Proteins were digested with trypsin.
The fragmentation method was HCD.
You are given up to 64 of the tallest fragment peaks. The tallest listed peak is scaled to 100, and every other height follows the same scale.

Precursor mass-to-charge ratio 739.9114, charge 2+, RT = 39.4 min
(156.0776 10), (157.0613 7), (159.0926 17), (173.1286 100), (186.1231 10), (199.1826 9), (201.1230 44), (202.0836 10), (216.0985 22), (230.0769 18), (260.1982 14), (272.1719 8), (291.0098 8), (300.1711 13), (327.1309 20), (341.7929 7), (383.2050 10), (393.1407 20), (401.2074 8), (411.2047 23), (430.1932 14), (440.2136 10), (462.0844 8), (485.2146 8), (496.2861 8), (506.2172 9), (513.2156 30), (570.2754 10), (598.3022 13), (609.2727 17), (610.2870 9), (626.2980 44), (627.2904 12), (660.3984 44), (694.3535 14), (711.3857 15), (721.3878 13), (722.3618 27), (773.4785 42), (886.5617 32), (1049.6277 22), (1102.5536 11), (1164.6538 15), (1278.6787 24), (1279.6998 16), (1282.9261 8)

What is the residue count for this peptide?
It contains 13 residues.

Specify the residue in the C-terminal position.
K (lysine).

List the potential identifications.
SINDYLIGTLELK
Est. probability: 0.99

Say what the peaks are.
173.1286 = a2, 201.1230 = b2, 202.0836 = ND-CO internal, 230.0769 = ND internal, 260.1982 = y2, 393.1407 = NDY internal, 401.2074 = GTLE internal, 430.1932 = b4, 660.3984 = y6, 773.4785 = y7, 886.5617 = y8, 1049.6277 = y9, 1164.6538 = y10, 1278.6787 = y11

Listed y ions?
y2, y6, y7, y8, y9, y10 and y11.

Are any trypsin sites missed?
Zero missed sites.